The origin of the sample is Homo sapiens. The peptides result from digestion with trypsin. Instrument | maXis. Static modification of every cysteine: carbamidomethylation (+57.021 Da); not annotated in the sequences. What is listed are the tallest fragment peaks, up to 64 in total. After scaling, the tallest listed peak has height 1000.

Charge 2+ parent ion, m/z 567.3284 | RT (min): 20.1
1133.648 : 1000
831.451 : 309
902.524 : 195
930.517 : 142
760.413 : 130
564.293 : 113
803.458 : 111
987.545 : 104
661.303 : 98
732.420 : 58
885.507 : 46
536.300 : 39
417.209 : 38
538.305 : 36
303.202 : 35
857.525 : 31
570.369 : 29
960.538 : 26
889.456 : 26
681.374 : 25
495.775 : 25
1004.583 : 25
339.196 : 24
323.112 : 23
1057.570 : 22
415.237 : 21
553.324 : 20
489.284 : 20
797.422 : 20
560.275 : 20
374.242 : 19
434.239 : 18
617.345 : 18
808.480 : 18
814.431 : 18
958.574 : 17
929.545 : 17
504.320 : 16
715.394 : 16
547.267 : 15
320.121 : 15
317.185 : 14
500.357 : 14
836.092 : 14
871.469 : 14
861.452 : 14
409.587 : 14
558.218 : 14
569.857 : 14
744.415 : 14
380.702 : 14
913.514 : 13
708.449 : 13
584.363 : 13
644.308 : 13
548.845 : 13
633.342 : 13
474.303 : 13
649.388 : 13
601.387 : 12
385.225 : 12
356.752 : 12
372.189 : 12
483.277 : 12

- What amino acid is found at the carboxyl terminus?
  K, that is, lysine.

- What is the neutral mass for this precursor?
  The value is 1132.642 Da, the product of (m/z − 1.00728) and 2.

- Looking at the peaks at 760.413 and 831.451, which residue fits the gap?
  Subtraction gives 71.038, which matches the residue mass of alanine (A) (71.037).

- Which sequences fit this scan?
  * RPYFPVAVGK - 0.99

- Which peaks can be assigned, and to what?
  303.202 y3, 374.242 y4, 415.237 FPVA internal, 489.284 y9++, 536.300 a4, 547.267 b4-NH3, 553.324 y6-NH3, 564.293 b4, 570.369 y6, 644.308 b5-NH3, 732.420 a6, 760.413 b6, 803.458 a7, 814.431 b7-NH3, 831.451 b7, 902.524 a8, 930.517 b8, 987.545 b9, 1133.648 precursor

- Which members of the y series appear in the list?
  y3, y4, y6 and y9.